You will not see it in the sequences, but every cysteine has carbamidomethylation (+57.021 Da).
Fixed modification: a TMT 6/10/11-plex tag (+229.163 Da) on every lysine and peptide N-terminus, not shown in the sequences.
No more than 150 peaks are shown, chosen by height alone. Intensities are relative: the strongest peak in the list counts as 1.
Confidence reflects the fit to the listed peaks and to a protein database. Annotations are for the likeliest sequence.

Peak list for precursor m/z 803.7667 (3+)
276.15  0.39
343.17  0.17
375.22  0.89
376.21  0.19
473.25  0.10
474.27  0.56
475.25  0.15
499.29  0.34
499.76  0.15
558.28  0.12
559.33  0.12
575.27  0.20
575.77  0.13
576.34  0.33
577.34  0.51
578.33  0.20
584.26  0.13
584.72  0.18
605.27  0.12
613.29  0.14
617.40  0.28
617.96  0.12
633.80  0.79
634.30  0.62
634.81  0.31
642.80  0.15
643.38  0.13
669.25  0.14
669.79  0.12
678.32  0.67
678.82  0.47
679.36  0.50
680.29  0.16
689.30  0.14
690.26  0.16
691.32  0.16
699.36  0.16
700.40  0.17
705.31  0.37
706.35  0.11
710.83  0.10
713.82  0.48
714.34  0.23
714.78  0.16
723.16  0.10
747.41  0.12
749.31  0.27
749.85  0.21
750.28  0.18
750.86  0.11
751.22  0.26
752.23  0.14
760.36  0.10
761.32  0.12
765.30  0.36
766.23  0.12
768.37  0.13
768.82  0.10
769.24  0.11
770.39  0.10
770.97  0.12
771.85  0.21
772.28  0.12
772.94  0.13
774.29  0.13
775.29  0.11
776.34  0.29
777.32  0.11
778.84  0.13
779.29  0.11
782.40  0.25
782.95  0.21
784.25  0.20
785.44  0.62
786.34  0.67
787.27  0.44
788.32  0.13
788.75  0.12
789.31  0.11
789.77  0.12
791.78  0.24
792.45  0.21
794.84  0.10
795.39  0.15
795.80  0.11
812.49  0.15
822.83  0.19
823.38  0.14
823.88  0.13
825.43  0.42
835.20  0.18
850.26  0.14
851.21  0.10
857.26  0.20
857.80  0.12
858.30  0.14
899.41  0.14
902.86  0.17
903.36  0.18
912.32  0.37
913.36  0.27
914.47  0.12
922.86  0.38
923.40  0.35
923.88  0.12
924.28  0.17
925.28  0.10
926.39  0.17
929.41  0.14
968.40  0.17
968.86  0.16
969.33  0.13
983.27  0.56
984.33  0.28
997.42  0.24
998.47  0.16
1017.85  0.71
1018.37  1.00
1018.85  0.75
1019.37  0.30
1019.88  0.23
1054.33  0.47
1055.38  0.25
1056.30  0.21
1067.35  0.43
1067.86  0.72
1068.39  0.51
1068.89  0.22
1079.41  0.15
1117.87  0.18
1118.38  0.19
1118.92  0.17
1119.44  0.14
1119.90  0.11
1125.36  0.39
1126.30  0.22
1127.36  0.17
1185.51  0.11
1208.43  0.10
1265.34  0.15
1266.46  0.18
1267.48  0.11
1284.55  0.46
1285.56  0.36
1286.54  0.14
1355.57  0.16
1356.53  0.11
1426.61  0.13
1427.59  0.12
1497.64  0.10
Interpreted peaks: y2 at 276.15; y3 at 375.22; y3 M+1 at 376.21; y4 at 474.27; y4 M+1 at 475.25; b3 at 499.29; y5 at 605.27; b11-18(2+) at 633.80; b11(2+) at 642.80; b12(2+) at 678.32; b5 at 699.36; b13(2+) at 713.82; b14(2+) at 749.31; y6 at 765.30; y6 M+1 at 766.23; b6 at 812.49; b15(2+) at 822.83; b16(2+) at 902.86; y7 at 912.32; y7 M+1 at 913.36; b7 at 926.39; b17(2+) at 968.40; y8 at 983.27; b8 at 997.42; b8 M+1 at 998.47; b18(2+) at 1018.37; y9 at 1054.33; y9 M+1 at 1055.38; b19(2+) at 1067.86; y10 at 1125.36; y10 M+1 at 1126.30; b10 at 1185.51; b11 at 1284.55; b11 M+1 at 1285.56; b12 at 1355.57; b12 M+1 at 1356.53; b13 at 1426.61; b13 M+1 at 1427.59; b14 at 1497.64
ID: VLGSILNASTVAAAM(+15.99)CMVVTR
How sure: 98%
Mods: oxidation on M15
Molecular formula: C99[13C]4H182N27[15N]O31S3
Mass error: -0.4 ppm
Share of listed intensity explained: 36%
Bond coverage: 15 of 20
Species: Homo sapiens

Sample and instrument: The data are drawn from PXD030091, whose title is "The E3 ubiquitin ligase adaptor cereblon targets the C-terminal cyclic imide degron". The study's record names Homo sapiens and Bos taurus. Sample conditions: strain: MM.1S; material: cells. Peptides were produced with trypsin as the protease. Fragmentation by CID; spectra measured on Orbitrap Fusion Lumos. Fragment masses are of low resolution, good to about 0.5 m/z.